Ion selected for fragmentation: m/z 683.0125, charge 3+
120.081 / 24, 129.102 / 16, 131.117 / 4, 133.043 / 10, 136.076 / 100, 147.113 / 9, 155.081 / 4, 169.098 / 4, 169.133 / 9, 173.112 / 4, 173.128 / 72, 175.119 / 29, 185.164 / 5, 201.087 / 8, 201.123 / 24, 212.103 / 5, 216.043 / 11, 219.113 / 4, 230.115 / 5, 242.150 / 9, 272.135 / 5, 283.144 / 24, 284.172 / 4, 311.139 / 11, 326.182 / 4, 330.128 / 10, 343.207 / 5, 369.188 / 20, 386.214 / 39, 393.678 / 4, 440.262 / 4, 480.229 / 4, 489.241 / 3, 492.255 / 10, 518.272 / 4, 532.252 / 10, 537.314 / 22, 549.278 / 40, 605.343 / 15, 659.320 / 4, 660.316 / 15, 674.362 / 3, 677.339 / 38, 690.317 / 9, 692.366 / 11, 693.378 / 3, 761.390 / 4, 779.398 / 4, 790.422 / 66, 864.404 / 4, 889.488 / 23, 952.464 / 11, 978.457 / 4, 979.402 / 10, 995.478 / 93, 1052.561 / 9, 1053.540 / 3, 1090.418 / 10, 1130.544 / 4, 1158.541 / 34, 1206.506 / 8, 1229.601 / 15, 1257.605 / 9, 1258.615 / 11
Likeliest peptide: RAYTLSSTDYVLQYPNR [99%]
PTMs: none
Chemical formula: C91H139N25O29
Monoisotopic mass: 2046.0171 Da
Intensity explained: 72%
Bond coverage: 11 of 16
Measured neutral mass: 2046.016 Da
Specificity: one end was not made by the enzyme
Identified fragments: imm(Y) 136.08 | LS-CO internal 173.13 | y1 175.12 | LS internal 201.12 | PN internal 212.10 | LQ internal 242.15 | y2-NH3 272.14 | y3-NH3 369.19 | y3 386.21 | b9-H2O^2 489.24 | b4 492.26 | y8-NH3^2 518.27 | y4-NH3 532.25 | y4 549.28 | b5 605.34 | y5-NH3 660.32 | b6-H2O 674.36 | y5 677.34 | b6 692.37 | b7-H2O 761.39 | b7 779.40 | y6 790.42 | y7 889.49 | b9-NH3 978.46 | b9 995.48 | y8 1052.56 | a10 1130.54 | b10 1158.54 | b11 1257.61 | b11 13C 1258.62

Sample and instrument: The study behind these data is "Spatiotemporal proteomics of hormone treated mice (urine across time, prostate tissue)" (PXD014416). Sample from Mus musculus. The sample: material: prostate; treatment: untreated; time: 8 weeks. Proteolysis was carried out with trypsin. The mass spectrometer used was Q Exactive, with HCD as the fragmentation method.